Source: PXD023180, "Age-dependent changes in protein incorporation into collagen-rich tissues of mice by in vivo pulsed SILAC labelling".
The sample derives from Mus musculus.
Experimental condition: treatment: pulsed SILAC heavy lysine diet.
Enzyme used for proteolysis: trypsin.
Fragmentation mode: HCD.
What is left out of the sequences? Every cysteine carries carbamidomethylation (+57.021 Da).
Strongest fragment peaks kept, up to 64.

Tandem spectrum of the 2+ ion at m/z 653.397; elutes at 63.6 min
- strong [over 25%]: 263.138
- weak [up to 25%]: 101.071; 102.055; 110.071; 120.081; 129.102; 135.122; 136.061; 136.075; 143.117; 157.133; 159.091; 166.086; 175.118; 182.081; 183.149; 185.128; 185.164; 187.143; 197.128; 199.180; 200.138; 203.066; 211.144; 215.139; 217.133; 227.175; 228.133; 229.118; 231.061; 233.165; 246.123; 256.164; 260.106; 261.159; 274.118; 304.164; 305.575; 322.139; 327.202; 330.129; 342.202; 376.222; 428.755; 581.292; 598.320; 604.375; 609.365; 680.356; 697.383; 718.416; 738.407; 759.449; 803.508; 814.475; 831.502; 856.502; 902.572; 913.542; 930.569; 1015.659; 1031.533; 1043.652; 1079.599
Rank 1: LLDLLEGLTGQK[Label:13C(6)] (25%)
Observed mass: 1304.779 Da
Peak assignments: 609.365 is y6, 738.407 is y7, 1079.599 is y10, 227.175 is b2, 342.202 is b3, 135.122 is y1-H2O, 199.180 is a2, 101.071 is Imm-Q, 102.055 is Imm-E